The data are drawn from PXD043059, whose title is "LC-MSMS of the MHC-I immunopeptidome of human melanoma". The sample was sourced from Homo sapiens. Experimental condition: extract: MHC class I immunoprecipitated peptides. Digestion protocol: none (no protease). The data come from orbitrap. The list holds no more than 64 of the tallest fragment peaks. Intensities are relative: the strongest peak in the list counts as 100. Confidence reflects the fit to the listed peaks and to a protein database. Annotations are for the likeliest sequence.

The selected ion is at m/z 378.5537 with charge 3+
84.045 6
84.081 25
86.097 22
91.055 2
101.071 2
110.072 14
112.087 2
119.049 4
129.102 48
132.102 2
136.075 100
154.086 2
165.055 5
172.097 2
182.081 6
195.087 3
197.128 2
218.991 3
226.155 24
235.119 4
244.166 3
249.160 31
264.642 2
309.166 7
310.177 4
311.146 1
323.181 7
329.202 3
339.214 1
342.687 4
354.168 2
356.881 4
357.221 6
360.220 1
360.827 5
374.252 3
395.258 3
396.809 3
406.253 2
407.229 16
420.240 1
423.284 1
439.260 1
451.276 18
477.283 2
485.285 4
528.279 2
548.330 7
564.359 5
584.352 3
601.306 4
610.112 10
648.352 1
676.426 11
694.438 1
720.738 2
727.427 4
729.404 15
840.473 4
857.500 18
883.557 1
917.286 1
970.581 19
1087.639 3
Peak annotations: {"imm K-NH3": 84.08, "imm L/I": 86.10, "imm H": 110.07, "imm Y": 136.08, "y1": 182.08, "GH internal": 195.09, "PK internal": 226.16, "HP internal": 235.12, "a2": 249.16, "y2": 310.18, "KGH internal": 323.18, "y3": 407.23, "KKGH internal": 451.28, "y8-NH3²⁺": 477.28, "y5": 601.31, "b6": 727.43, "y6": 729.40, "y7-NH3": 840.47, "y7": 857.50, "y8": 970.58}
Candidates, best first:
* YIKKGHPKY - 99%
Chemical formula: C55H84N14O12
Calculated monoisotopic mass: 1132.6393 Da
Mass error: -0.0 ppm
Matched intensity: 65%
Cleavages seen: 7 of 8
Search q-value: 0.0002
From protein: Core histone macro-H2A.1 (MACROH2A1, O75367)
Protein's organism: Homo sapiens
Neutral mass: 1132.639 Da
Residues whose order the peaks leave open: G5-H6